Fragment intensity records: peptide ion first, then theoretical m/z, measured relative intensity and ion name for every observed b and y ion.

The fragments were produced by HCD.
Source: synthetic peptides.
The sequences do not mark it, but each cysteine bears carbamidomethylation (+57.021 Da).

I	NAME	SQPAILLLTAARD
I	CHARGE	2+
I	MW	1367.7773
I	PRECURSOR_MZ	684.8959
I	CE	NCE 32
          mass/charge    relative abundance                   ion
              216.098                   550                    b2
              290.146                    40                    y2
              313.151                    30                    b3
              361.183                    80                    y3
              384.188                   110                    b4
              432.220                   140                    y4
              497.272                    50                    b5
              533.268                   380                    y5
              577.351                   190                 y11++
              610.356                    30                    b6
              646.352                   530                    y6
              723.440                    20                    b7
              759.436                   540                    y7
              872.520                   650                    y8
              985.604                   280                    y9
             1056.641                   140                   y10
             1153.694                  1000                   y11

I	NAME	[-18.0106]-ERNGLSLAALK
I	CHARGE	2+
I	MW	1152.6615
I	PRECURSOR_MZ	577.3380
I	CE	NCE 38
          mass/charge    relative abundance                   ion
              147.113                   730                    y1
              260.197                   390                    y2
              268.140                    90                    b2
              276.648                    20                  b5++
              320.164                   110                  b6++
              331.234                   150                    y3
              376.706                    40                  b7++
              382.183                    20                    b3
              402.271                    90                    y4
              412.225                   100                  b8++
              439.205                    20                    b4
              447.743                    20                  b9++
              515.355                    30                    y5
              552.289                   110                    b5
              602.387                    70                    y6
              639.321                   350                    b6
              752.405                   560                    b7
              772.493                    10                    y8
              823.442                   740                    b8
              886.536                    20                    y9
              894.479                  1000                    b9
             1007.563                   180                   b10

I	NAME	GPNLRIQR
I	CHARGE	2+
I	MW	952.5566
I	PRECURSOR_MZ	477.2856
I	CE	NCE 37
          mass/charge    relative abundance                   ion
              155.081                   220                    b2
              175.119                  1000                    y1
              269.124                   190                    b3
              269.658                    20                  b5++
              286.685                    20                  y4++
              303.178                   120                    y2
              326.200                    10                  b6++
              343.227                    90                  y5++
              382.208                    60                    b4
              400.248                    20                  y6++
              416.262                   240                    y3
              448.775                    80                  y7++
              538.310                   210                    b5
              572.363                    10                    y4
              651.394                   110                    b6
              685.447                    10                    y5
              779.452                   160                    b7
              799.490                    10                    y6

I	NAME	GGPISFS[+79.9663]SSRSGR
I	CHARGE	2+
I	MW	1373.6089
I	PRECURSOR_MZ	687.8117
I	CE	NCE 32
          mass/charge    relative abundance                   ion
              175.119                   550                    y1
              212.103                  1000                    b3
              232.140                   210                    y2
              319.172                   260                    y3
              325.187                   370                    b4
              412.219                   330                    b5
              525.722                   380                  y9++
              559.287                   730                    b6
              562.306                   110                    y5
              630.790                   650                 y11++
              649.338                   600                    y6
              659.301                   170                 y12++
              816.336                   160                    y7
             1050.436                   250                    y9

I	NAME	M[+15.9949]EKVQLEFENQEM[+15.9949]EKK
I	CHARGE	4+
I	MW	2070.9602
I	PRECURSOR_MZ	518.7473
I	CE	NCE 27
          mass/charge    relative abundance                   ion
              147.113                    98                    y1
              275.208                   171                    y2
              276.147                    24                  y4++
              277.085                    49                    b2
              308.148                    49                 y7+++
              316.657                    73                  b5++
              373.199                    73                  b6++
              400.185                    98                 y9+++
              404.697                    24                  y6++
              405.180                    49                    b3
              437.721                    98                  b7++
              461.719                   146                  y7++
              480.894                    24                y11+++
              504.249                    73                    b4
              511.255                    49                  b8++
              526.240                   195                  y8++
              551.286                   122                    y4
              575.776                    24                  b9++
              599.301                   219                y14+++
              599.774                  1000                  y9++
              632.307                   293                    b5
              632.798                    49                 b10++
              642.316                    98                y15+++
              664.295                   537                 y10++
              680.328                   146                    y5
              720.837                   342                 y11++
              745.391                    98                    b6
              808.387                    24                    y6
              834.401                    24                 y13++
              874.434                    49                    b7
              922.430                    49                    y7

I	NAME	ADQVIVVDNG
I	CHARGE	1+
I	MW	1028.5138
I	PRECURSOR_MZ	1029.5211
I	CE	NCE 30
          mass/charge    relative abundance                   ion
              187.071                    40                    b2
              190.082                    30                    y2
              305.109                    40                    y3
              315.130                   700                    b3
              404.178                    50                    y4
              414.198                  1000                    b4
              503.246                    30                    y5
              527.282                   540                    b5
              616.330                    30                    y6
              626.351                   260                    b6
              725.419                    30                    b7

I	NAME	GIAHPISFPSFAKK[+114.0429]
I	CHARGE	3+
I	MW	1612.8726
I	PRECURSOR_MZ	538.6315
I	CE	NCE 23
          mass/charge    relative abundance                   ion
              171.113                    70                    b2
              261.156                    40                    y1
              304.182                    20                  y4++
              379.209                    50                    b4
              389.251                    40                    y2
              396.224                  1000                  y6++
              412.227                    80                  b8++
              460.288                   110                    y3
              460.753                    40                  b9++
              469.758                    60                  y7++
              504.269                    50                 b10++
              589.346                    50                    b6
              607.356                   190                    y4
              618.343                    20                 y10++
              676.378                   220                    b7
              694.388                   290                    y5
              778.933                    30                 y13++
              791.441                   340                    y6
              823.446                   620                    b8
             1007.531                    40                   b10

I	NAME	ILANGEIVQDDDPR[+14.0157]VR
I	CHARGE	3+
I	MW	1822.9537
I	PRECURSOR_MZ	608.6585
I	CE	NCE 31
          mass/charge    relative abundance                   ion
              175.119                    30                    y1
              227.175                   270                    b2
              271.182                   240                  y4++
              298.213                    40                    b3
              386.209                    30                  y6++
              507.752                    40                  y8++
              541.357                   610                    y4
              557.286                   120                  y9++
              598.320                    10                    b6
              613.828                   120                 y10++
              656.384                    70                    y5
              678.349                    60                 y11++
              706.860                   220                 y12++
              763.882                   310                 y13++
              771.411                    30                    y6
              799.400                  1000                 y14++
              855.942                   220                 y15++
             1014.496                    20                    y8
             1113.565                    20                    y9